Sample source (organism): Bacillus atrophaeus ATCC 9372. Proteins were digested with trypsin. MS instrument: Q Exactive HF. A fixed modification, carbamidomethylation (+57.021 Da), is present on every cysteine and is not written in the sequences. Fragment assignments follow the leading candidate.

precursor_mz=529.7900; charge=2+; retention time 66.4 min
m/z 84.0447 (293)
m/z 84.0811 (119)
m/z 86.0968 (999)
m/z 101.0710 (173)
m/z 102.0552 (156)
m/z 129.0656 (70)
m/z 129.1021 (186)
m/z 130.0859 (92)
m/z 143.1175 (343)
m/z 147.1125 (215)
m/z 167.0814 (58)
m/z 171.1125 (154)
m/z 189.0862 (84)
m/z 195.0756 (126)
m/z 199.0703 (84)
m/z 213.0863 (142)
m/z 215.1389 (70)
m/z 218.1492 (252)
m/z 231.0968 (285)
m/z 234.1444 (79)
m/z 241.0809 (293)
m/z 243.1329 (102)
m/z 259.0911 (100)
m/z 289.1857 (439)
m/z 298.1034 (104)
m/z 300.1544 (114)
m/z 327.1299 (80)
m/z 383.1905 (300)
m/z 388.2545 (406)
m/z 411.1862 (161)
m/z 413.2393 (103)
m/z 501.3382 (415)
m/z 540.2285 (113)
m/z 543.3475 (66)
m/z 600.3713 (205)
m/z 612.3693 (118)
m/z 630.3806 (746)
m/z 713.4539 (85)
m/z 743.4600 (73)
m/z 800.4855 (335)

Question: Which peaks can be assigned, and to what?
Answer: 84.0447 = immonium E-18 | 84.0811 = immonium K-17 | 86.0968 = immonium L/I | 102.0552 = a1 | 129.1021 = y1-18 | 130.0859 = y1-17 | 143.1175 = internal GL-28 | 147.1125 = y1 | 171.1125 = internal GL | 215.1389 = internal LE-28 | 218.1492 = y2 | 231.0968 = a2 | 241.0809 = b2-18 | 243.1329 = internal LE | 259.0911 = b2 | 289.1857 = y3 | 298.1034 = b3-18 | 300.1544 = internal EGL | 388.2545 = y4 | 411.1862 = b4-18 | 413.2393 = internal GLEI | 501.3382 = y5 | 540.2285 = b5-18 | 612.3693 = y6-18 | 630.3806 = y6 | 743.4600 = y7 | 800.4855 = y8

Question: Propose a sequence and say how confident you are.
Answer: EEGLEIVAAK 0.99